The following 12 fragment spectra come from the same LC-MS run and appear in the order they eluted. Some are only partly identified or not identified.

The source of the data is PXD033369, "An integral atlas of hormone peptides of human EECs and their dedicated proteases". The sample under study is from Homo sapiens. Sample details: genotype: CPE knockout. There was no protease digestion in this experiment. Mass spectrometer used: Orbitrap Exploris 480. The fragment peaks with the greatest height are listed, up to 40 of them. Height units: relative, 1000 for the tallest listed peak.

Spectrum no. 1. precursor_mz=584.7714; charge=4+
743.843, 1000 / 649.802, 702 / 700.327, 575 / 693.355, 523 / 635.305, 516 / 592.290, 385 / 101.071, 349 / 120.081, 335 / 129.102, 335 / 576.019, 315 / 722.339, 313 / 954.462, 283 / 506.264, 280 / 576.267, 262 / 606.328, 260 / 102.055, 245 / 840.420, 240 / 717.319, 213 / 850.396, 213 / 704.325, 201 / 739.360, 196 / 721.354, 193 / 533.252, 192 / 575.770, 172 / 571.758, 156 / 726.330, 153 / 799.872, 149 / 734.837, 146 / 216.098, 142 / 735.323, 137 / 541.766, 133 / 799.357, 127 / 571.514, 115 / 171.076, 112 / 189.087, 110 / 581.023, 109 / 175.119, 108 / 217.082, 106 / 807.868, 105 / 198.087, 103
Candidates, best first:
1. KVDYESQSTDTQNFSSESKR - confident
Error: +0.0 ppm; Bond coverage: 12 of 19; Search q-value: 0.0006; Species: Homo sapiens
Fragment annotation:
101.07 imm Q
102.06 imm E
120.08 imm F
171.08 int(ST-18)
175.12 y1
189.09 int(ST)
198.09 int(SQ-18)
216.10 int(SQ)
217.08 int(ES)
506.26 b4
533.25 y9-17^2
541.77 y9^2
592.29 y10^2
635.31 b5
649.80 y11^2
693.36 y6
700.33 y12^2
704.33 b6-18
722.34 b6
734.84 y13-18^2
735.32 y13-17^2
743.84 y13^2
799.36 y14-17^2
807.87 y14^2
840.42 y7
850.40 b7
954.46 y8

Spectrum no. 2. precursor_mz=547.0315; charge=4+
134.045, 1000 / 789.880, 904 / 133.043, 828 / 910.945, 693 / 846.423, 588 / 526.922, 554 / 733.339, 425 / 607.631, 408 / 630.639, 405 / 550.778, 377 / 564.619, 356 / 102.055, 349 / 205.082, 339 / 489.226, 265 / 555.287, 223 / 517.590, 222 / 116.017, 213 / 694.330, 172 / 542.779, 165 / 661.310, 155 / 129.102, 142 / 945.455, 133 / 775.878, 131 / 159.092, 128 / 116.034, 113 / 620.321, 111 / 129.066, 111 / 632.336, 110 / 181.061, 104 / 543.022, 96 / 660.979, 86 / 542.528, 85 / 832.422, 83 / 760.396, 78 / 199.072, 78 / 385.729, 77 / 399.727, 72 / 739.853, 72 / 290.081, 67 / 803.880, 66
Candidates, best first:
1. VDREKGLSAEPGWQAKREE - probable
Error: +2.1 ppm; Bond coverage: 5 of 18; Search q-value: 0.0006; Species: Homo sapiens
Fragment annotation:
102.06 imm E
159.09 imm W
399.73 b7^2
542.53 parent-18^4
542.78 parent-17^4
550.78 y9^2
620.32 b12^2
632.34 y5
694.33 y12^2
760.40 y6

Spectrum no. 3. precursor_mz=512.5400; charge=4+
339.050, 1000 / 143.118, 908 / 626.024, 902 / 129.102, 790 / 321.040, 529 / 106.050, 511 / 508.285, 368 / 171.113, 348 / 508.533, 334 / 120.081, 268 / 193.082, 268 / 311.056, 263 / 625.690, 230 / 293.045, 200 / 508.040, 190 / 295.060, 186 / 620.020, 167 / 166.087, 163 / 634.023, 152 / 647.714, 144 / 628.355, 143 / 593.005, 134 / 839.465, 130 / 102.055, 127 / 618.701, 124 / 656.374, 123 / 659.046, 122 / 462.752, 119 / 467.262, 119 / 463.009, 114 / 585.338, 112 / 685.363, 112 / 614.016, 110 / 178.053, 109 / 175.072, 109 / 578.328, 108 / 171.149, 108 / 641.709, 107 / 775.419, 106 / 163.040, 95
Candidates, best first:
1. AVRTQEKEQIKTLNNKF - probable
Error: +4.2 ppm; Bond coverage: 4 of 16; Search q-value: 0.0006; Species: Homo sapiens
Fragment annotation:
102.06 imm E
120.08 imm F
143.12 a2
166.09 y1
171.11 b2
462.75 b8-18^2
508.04 parent-18^4
508.29 parent-17^4
508.53 parent-17^4 isotope
656.37 b11^2
685.36 b6

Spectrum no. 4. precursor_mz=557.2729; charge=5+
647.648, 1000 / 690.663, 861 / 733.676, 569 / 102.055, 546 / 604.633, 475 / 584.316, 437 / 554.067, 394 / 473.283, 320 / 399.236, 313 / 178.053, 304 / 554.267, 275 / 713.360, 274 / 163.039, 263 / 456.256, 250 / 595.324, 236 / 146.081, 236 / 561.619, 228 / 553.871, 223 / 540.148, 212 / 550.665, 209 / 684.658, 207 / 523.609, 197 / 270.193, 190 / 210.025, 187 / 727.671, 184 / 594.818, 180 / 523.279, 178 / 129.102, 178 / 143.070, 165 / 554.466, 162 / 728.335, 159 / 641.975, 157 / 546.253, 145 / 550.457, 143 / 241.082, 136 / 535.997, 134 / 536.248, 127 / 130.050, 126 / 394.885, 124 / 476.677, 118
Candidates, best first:
1. RLEGQEEEEDNRDSSMKLSFRAR - probable
Error: +6.5 ppm; Bond coverage: 10 of 22; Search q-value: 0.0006; Species: Homo sapiens
Fragment annotation:
102.06 imm E
270.19 b2
394.89 y10^3
399.24 b3
456.26 b4
523.28 y13^3
523.61 y13^3 isotope
561.62 y14^3
584.32 b5
604.63 y15^3
647.65 y16^3
690.66 y17^3
713.36 b6
733.68 y18^3

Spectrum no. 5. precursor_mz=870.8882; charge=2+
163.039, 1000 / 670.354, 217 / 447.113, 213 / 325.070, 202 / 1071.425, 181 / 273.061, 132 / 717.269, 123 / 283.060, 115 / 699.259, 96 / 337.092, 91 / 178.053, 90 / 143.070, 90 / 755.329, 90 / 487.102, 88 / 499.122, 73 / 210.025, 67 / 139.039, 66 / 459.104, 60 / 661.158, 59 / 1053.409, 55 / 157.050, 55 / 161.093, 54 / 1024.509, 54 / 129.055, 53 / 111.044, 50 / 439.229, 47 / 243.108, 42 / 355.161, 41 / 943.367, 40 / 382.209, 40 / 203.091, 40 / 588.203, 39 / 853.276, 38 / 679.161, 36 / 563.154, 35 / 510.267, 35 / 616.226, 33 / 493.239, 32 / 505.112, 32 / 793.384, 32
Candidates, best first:
1. EGEGGGETPEQPGLNGAAA - probable
Error: +1.2 ppm; Bond coverage: 5 of 18; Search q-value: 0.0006; Species: Homo sapiens
Fragment annotation:
161.09 y2
243.11 int(NGA)
355.16 int(PEQ)
382.21 int(PGLN)
439.23 int(PGLNG)
510.27 int(PGLNGA)
616.23 b7
670.35 y8
699.26 b8-18
717.27 b8
943.37 b10
1024.51 y11
1053.41 b11-18
1071.43 b11

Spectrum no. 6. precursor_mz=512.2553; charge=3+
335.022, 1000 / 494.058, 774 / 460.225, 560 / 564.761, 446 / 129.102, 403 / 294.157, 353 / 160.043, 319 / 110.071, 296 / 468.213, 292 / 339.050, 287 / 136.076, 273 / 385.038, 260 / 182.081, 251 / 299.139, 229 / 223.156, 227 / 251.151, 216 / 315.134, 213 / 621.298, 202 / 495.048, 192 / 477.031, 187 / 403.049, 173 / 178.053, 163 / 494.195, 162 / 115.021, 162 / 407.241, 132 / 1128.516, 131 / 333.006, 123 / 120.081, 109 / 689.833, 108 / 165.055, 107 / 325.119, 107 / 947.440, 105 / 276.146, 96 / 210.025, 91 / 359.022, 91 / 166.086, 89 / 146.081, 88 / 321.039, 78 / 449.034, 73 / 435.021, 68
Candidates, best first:
1. GVHIPNC[Carbamidomethyl]DKKGFY - probable
Error: +2.8 ppm; Bond coverage: 4 of 12; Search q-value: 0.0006; Species: Homo sapiens
Fragment annotation:
110.07 imm H
120.08 imm F
129.10 a2
136.08 imm Y
182.08 y1
276.15 b3-18
294.16 b3
407.24 b4
460.23 y11^3
564.76 y9^2
621.30 y10^2
689.83 y11^2
1128.52 y9

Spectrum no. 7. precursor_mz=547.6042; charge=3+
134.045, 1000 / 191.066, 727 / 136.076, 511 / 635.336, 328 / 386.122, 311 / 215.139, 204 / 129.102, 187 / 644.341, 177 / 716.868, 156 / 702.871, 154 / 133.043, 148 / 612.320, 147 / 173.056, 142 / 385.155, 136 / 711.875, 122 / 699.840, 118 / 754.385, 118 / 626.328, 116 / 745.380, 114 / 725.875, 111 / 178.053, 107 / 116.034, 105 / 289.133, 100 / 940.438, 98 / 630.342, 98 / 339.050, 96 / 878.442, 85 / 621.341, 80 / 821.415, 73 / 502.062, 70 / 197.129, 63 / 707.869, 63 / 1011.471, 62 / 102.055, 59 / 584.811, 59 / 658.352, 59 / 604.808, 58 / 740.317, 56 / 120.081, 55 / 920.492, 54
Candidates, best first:
1. ELC[Carbamidomethyl]KVASLRETYGD - confident
Error: +1.9 ppm; Bond coverage: 7 of 13; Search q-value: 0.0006; Species: Bos taurus
Fragment annotation:
102.06 a1
116.03 y1-18
133.04 imm C(cam)
134.05 y1
136.08 imm Y
173.06 y2-18
191.07 y2
215.14 a2
289.13 int(C[Carbamidomethyl]K)
385.16 b3-18
584.81 b10-18^2
612.32 b5-18
635.34 b11-18^2
644.34 b11^2
699.84 y12^2
716.87 b12-18^2
725.88 b12^2
740.32 y6
745.38 b13-18^2
754.39 b13^2
940.44 y8
1011.47 y9

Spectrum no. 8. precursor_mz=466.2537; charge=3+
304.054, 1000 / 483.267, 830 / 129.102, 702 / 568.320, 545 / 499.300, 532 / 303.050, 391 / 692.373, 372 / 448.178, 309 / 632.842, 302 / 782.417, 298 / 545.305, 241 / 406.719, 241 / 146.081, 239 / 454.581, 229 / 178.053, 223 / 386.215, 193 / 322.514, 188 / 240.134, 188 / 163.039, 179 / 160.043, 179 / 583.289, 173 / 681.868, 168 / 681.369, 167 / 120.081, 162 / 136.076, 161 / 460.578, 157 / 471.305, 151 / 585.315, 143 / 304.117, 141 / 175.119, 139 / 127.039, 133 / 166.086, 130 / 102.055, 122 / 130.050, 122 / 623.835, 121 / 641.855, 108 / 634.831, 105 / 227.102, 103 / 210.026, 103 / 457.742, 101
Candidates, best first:
1. KVELDTKSYWK - likely
2. KVEIDTKSYWK - unlikely
These differ only by I and L, which have the same mass.
Fragment annotation (first sequence):
102.06 imm E
129.10 y1-18
136.08 imm Y
406.72 y6^2
460.58 parent-17^3
583.29 y4
585.32 b5
634.83 y10^2

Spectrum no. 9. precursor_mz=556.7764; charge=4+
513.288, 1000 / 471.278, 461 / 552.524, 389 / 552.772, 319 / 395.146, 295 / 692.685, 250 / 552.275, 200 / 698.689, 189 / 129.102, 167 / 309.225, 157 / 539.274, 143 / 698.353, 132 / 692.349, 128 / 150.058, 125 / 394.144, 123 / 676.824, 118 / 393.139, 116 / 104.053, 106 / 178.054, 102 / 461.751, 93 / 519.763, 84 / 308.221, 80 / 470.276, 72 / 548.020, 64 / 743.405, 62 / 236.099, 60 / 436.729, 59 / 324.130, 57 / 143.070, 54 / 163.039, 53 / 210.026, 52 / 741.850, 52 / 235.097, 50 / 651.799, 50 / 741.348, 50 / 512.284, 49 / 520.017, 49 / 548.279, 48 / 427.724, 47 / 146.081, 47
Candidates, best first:
1. EERLSKEWEDSKRWSKM - probable
Error: +1.0 ppm; Bond coverage: 4 of 16; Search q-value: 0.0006; Species: Homo sapiens
Fragment annotation:
104.05 imm M
150.06 y1
427.72 b7-18^2
436.73 b7^2
461.75 y7^2
552.28 parent-18^4
552.52 parent-17^4
552.77 parent-17^4 isotope
651.80 b10^2
676.82 y10^2
692.35 b16^3
692.69 b16^3 isotope
741.35 y11^2
741.85 y11^2 isotope
743.41 b6

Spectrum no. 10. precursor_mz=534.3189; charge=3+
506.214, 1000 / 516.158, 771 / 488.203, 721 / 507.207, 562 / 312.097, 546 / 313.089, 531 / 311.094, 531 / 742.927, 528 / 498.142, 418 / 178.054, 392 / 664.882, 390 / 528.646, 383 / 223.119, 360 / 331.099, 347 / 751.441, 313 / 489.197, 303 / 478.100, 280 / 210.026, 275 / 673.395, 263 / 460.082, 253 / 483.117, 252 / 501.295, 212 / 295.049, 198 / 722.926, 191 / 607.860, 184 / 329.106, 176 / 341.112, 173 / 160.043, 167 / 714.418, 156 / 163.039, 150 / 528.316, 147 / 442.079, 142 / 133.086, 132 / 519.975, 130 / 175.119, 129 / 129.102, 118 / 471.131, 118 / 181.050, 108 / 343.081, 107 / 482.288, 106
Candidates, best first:
1. VGVNGFGRIGRLVTR - probable
Error: +1.7 ppm; Bond coverage: 4 of 14; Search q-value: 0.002; Species: Homo sapiens
Fragment annotation:
129.10 a2
175.12 y1
482.29 y13^3
501.30 y14^3
528.32 parent-18^3
528.65 parent-17^3
607.86 y11-17^2
664.88 y12-17^2
673.40 y12^2
714.42 y13-17^2
722.93 y13^2
742.93 y14-17^2
751.44 y14^2

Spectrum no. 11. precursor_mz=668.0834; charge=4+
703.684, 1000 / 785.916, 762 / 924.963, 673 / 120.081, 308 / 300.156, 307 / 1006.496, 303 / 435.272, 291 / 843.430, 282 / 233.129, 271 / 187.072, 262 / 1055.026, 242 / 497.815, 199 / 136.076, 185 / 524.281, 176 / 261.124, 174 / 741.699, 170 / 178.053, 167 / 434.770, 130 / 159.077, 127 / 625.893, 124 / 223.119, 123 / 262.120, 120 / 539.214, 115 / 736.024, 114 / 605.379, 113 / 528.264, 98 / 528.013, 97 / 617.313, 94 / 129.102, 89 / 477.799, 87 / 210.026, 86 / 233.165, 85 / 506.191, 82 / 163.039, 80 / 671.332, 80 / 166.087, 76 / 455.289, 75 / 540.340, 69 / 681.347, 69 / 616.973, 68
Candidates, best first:
1. GELFNPYYDPLQWKSSHFERR - probable
Error: +8.3 ppm; Bond coverage: 8 of 20; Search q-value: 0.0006; Species: Homo sapiens
Fragment annotation:
120.08 imm F
136.08 imm Y
159.08 a2
187.07 b2
233.13 int(PY-28)
261.12 int(PY)
262.12 int(FN)
300.16 b3
524.28 y12^3
539.21 int(PYYD)
616.97 y14^3
617.31 y14^3 isotope
671.33 y15^3
703.68 y16^3
741.70 y17^3
785.92 y12^2
843.43 y13^2
924.96 y14^2
1006.50 y15^2
1055.03 y16^2

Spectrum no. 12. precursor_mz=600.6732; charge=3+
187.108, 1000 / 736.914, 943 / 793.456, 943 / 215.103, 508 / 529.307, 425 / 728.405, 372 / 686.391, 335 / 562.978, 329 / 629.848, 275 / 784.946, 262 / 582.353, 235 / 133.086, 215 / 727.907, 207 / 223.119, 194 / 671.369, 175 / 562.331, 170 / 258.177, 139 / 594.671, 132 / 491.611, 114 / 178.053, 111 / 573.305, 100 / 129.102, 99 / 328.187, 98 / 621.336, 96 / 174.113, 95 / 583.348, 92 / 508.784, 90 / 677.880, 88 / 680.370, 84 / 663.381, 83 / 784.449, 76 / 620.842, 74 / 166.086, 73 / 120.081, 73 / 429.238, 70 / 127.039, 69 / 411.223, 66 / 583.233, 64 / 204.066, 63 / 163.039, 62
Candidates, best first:
1. DVLTLLESEREARRL - confident
Error: +4.3 ppm; Bond coverage: 8 of 14; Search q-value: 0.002; Species: Homo sapiens
Fragment annotation:
187.11 a2
215.10 b2
258.18 y4^2
328.19 b3
411.22 b4-18
429.24 b4
491.61 y12^3
508.78 y8^2
529.31 y13^3
562.33 y14^3
573.31 y9^2
594.67 parent-18^3
620.84 y10-18^2
621.34 y10-17^2
629.85 y10^2
677.88 y11-17^2
686.39 y11^2
727.91 y12-18^2
728.41 y12-17^2
736.91 y12^2
784.45 b7
784.95 y13-17^2
793.46 y13^2